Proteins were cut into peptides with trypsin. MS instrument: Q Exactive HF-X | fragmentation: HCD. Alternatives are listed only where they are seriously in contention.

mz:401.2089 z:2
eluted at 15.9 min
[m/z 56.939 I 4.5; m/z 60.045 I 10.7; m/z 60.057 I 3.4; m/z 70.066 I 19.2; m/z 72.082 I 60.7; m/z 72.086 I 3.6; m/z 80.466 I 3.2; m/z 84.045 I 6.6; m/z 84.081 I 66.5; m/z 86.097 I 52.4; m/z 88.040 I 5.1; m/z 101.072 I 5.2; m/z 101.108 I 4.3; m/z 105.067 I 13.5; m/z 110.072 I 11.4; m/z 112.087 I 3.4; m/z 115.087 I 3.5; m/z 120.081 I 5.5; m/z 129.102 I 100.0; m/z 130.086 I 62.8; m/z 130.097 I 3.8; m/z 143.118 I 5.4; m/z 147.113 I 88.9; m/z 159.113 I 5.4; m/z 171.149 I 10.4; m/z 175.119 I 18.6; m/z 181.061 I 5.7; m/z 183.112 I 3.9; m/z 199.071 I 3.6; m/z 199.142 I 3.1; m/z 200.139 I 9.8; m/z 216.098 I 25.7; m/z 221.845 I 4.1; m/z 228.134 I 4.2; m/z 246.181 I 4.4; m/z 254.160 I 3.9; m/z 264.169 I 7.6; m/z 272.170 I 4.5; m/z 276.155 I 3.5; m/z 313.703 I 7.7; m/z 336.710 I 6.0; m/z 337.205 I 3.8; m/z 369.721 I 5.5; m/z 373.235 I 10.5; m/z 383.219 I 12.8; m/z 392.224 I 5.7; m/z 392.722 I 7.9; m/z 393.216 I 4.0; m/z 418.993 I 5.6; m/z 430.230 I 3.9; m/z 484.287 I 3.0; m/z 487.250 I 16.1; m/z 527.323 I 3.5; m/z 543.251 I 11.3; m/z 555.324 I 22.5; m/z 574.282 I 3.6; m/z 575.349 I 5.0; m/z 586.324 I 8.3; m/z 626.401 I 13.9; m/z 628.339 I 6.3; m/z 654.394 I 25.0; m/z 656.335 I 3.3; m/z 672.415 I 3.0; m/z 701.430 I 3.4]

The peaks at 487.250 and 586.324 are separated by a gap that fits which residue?
The two peaks differ by 99.074; this matches valine (V), residue mass 99.068.

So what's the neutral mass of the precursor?
Using (m/z − 1.00728) × 2, the mass is 800.403 Da.

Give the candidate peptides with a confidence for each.
1. SQVPNEK [probable]

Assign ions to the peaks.
60.045: a1
70.066: immonium P
72.082: immonium V
84.045: immonium E-H2O
84.081: immonium K-NH3
101.072: immonium Q
101.108: immonium K
129.102: y1-H2O
130.086: y1-NH3
147.113: y1
199.071: b2-NH3
216.098: b2
276.155: y2
487.250: y4
586.324: y5

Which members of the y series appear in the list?
y1, y2, y4 and y5.